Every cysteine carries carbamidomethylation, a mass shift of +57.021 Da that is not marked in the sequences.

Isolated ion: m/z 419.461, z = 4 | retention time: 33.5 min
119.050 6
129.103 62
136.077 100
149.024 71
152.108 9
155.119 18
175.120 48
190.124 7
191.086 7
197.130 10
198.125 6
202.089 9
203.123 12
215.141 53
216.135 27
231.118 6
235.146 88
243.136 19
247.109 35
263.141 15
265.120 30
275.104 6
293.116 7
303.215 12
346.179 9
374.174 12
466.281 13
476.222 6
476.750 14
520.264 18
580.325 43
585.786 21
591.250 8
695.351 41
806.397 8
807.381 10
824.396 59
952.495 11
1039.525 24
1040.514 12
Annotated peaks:
imm. Y 136.077
y1 175.120
int. SK-H2O 198.125
int. VM-CO 203.123
a2 215.141
int. SK 216.135
int. VM 231.118
int. YV-CO 235.146
b2 243.136
int. YV 263.141
int. EY-CO 265.120
int. EY-H2O 275.104
int. EY 293.116
y2 303.215
y3 466.281
int. MSKE 476.222
y7²⁺ 476.750
y8²⁺ 520.264
y4 580.325
y9²⁺ 585.786
y5 695.351
y6 824.396
y7 952.495
y8 1039.525
Suggested sequence: LEYVMSKEDNYKR
Confidence: firm
PTMs: none
Elemental formula: C73H115N19O24S
Organism: Homo sapiens
Residues whose order the peaks leave open: L1-E2, Y3-V4

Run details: Taxonomy: Homo sapiens. Peptides were produced with trypsin as the protease. MS2 fragmentation method: HCD.